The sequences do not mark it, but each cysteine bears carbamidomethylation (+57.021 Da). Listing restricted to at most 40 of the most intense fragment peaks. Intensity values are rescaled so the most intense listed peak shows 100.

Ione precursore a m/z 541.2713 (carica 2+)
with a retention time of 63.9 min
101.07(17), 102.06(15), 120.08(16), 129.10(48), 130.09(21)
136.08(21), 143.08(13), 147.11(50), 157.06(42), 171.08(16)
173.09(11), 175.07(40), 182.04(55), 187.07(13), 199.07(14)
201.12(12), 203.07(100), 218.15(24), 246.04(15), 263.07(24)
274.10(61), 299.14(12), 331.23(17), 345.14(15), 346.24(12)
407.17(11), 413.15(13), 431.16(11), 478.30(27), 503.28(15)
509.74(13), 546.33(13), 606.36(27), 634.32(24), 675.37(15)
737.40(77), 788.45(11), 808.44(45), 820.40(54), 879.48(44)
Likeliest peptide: SDAAMQFLAK
Estimated probability: 99%
Modified residues: none
Precursor mass error: +0.6 ppm
Share of listed intensity explained: 63%
Cleavages seen: 8 of 9
From protein: 3-hydroxyisobutyrate dehydrogenase (AXG93_4762s1080, A0A176W1F7)
Organism: Marchantia polymorpha
Precursor neutral mass: 1080.528 Da
Order not shown by the fragments: S1-D2
Peak labels: 101.07 is imm. Q; 120.08 is imm. F; 129.10 is y1-18; 130.09 is y1-17; 143.08 is AA internal; 147.11 is y1; 175.07 is a2; 187.07 is DA internal; 201.12 is y2-17; 203.07 is b2; 218.15 is y2; 274.10 is b3; 331.23 is y3; 345.14 is b4; 407.17 is MQF internal; 478.30 is y4; 606.36 is y5; 737.40 is y6; 808.44 is y7; 879.48 is y8
Apparently also in the isolation window: EATM(ox)LAAQLEAEAKK [z=3] - 346.24 is y3; 546.33 is y5; 675.37 is y6; 788.45 is y7

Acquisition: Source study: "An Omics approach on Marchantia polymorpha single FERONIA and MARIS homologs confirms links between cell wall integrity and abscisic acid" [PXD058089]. The sample originates from Marchantia polymorpha. Experimental condition: run type: fraction series; material: thallus with rhizoids; pooled conditions: Tak-1, Tak-2, Mpfer-1, Mpmri-1; extract: strong cation exchange fractionation; fraction: SCX fraction 5. Digested with trypsin. Fragmentation by HCD; spectra measured on Q Exactive Plus.